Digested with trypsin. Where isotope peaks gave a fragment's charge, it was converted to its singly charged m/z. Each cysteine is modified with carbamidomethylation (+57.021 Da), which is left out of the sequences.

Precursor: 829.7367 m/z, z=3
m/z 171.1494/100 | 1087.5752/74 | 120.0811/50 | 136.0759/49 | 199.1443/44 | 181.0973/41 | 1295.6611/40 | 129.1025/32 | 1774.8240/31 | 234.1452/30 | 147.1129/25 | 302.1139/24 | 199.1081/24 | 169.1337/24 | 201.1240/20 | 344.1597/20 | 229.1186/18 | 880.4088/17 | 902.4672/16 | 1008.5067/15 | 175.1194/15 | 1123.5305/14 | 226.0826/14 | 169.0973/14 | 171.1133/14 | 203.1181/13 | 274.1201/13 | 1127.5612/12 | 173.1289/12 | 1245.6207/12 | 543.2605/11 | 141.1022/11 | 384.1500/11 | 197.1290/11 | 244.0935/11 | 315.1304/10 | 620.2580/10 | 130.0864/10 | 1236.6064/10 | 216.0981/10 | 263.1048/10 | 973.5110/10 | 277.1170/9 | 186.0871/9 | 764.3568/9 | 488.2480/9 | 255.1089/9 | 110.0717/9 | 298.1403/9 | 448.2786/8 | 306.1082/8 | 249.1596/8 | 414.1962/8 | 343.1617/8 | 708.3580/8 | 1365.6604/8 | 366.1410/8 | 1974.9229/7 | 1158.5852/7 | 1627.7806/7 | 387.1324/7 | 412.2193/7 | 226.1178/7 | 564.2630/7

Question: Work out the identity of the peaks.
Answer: y1 at 147.11; y6 at 708.36; y8 at 880.41; y9 at 1008.51; y10 at 1123.53; y11 at 1236.61; y12 at 1365.66; y15 at 1774.82; y17 at 1974.92; b2 at 199.14; y1-H2O at 129.10; y1-NH3 at 130.09; y2-NH3 at 201.12; a2 at 171.15; internal ENA at 315.13; internal VEN at 343.16; internal VENA at 414.20; imm. F at 120.08

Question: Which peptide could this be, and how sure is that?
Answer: VVENASIFDFELDKGDM[Oxidation]ETIAK
Reliability: 99%
Not ruled out: none close

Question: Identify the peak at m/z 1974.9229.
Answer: The peak at m/z 1974.9229 is y17: the last 17 residues (SIFDFELDKGDMETIAK), charge 1+.

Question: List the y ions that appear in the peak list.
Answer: y1, y6, y8, y9, y10, y11, y12, y15 and y17.

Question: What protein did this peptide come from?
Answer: SFRICE_026332 (SFRICE_026332, A0A2H1WN96, Spodoptera frugiperda), residues 149 to 170 (other genes whose proteins hold it: 2).

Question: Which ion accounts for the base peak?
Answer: The peak at m/z 171.1494 comes from a2, that is, the first 2 residues (VV), charge 1+, minus CO.